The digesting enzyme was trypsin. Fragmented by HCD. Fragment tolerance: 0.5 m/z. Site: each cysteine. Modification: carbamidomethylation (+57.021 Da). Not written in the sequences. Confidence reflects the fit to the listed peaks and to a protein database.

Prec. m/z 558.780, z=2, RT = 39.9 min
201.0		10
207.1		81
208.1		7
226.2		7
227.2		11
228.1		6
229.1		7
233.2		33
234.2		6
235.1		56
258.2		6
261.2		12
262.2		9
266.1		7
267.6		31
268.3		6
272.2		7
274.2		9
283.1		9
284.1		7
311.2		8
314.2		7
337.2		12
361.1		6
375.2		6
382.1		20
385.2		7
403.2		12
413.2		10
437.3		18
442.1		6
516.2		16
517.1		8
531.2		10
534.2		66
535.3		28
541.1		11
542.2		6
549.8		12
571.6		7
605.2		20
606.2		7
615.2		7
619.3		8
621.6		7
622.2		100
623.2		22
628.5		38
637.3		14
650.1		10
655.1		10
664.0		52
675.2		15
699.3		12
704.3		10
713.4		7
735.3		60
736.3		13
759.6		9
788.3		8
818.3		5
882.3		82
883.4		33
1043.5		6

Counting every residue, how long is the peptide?
Residues: 9.

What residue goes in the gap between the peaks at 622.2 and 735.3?
A difference of 113.1 is observed; it matches leucine or isoleucine (L/I), residue mass 113.1.

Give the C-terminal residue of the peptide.
R, that is, arginine.

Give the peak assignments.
{"207.1": "a2", "235.1": "b2", "268.3": "y4++", "375.2": "y3", "382.1": "b3", "549.8": "precursor-H2O++", "605.2": "y5-NH3", "606.2": "y5-NH3 M+1", "622.2": "y5", "623.2": "y5 M+1", "735.3": "y6", "736.3": "y6 M+1", "882.3": "y7", "883.4": "y7 M+1"}

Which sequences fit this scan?
AYFISCLSR
Certainty: high, 99%

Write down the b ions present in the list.
b2 and b3.

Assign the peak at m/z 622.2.
m/z 622.2, ion y5, the last 5 residues (SCLSR), charge 1+.